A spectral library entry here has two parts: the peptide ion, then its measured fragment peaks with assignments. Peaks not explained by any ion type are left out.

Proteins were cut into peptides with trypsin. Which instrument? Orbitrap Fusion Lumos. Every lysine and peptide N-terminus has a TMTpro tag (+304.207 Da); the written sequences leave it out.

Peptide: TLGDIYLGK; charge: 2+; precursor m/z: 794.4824
305.214 48 intact tag
406.261 31 b1
451.320 86 y1
508.340 54 y2
548.373 23 a3
621.427 38 y3
691.391 100 b4
784.487 28 y4
804.475 29 b5
897.570 44 y5
967.541 47 b6
1069.617 31 y7
1080.624 34 b7
How sure: 0.99